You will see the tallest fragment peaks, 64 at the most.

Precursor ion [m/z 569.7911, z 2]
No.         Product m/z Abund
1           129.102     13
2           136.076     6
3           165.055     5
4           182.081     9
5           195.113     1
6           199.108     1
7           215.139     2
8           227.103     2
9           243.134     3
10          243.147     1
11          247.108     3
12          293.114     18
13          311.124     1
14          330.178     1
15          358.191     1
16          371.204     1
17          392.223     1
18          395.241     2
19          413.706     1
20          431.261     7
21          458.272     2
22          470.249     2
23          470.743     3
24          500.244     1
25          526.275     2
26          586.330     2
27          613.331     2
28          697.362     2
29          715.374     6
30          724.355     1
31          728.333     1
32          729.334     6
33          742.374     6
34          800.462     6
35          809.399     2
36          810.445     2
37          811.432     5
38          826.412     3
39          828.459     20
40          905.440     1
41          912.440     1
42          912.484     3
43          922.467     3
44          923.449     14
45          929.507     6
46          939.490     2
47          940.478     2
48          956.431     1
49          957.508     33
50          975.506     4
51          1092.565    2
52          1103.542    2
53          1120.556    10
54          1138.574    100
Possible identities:
* SKNKQELEY (prob. 99%)
Modified residues: none
Molecular formula: C49H79N13O18
Theoretical neutral mass: 1137.5666 Da
Precursor error: +0.9 ppm
Backbone bonds with an ion: 8 of 8
Source protein: A-kinase anchor protein 9 (AKAP9, Q99996)
Residues: 881-889
Observed mass: 1137.568 Da
Residues whose order the peaks leave open: none
Peaks accounted for: 136.08 = imm. Y, 182.08 = y1, 199.11 = b2-NH3, 215.14 = internal EL-CO, 243.13 = internal EL, 243.15 = internal KN, 293.11 = y2-H2O, 311.12 = y2, 330.18 = b3, 358.19 = b6²⁺, 371.20 = internal NKQ, 458.27 = b4, 470.25 = b8-H2O²⁺, 470.74 = b8-NH3²⁺, 500.24 = internal NKQE, 526.28 = y8²⁺, 586.33 = b5, 697.36 = b6-H2O, 715.37 = b6, 800.46 = a7, 809.40 = y6, 810.45 = b7-H2O, 811.43 = b7-NH3, 828.46 = b7, 905.44 = y7-H2O, 923.45 = y7, 929.51 = a8, 939.49 = b8-H2O, 940.48 = b8-NH3, 957.51 = b8, 1138.57 = prec

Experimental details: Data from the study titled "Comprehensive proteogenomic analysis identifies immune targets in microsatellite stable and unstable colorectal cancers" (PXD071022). Sample source (organism): Homo sapiens. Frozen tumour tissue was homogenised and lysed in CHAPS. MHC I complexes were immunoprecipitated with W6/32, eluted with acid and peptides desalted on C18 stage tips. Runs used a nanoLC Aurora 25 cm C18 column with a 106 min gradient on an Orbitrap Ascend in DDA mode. The workflow contained no protease digestion step. Instrument: Orbitrap Ascend.